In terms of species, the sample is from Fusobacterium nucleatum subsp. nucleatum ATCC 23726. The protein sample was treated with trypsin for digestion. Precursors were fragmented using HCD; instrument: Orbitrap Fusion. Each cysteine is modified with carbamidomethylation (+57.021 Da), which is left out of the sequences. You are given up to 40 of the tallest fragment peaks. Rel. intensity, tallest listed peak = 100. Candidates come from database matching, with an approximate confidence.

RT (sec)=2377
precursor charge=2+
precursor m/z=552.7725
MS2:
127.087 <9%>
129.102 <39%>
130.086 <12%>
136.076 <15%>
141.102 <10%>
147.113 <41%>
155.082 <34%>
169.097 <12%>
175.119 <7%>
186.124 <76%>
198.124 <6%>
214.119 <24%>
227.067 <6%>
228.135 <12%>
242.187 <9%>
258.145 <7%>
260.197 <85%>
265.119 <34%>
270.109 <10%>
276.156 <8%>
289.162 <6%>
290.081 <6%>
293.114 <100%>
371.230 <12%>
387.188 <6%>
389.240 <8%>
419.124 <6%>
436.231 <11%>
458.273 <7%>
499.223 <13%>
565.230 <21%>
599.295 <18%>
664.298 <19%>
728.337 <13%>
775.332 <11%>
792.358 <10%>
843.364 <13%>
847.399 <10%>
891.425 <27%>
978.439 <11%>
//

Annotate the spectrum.
147.113 = y1 | 276.156 = y2 | 565.230 = y4 | 664.298 = y5 | 792.358 = y6 | 891.425 = y7 | 214.119 = b2 | 129.102 = y1-H2O | 130.086 = y1-NH3 | 258.145 = y2-H2O | 387.188 = y3-H2O | 775.332 = y6-NH3 | 186.124 = a2 | 419.124 = int. CEE

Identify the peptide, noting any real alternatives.
NVVQVCEEK (0.99)

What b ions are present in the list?
b2.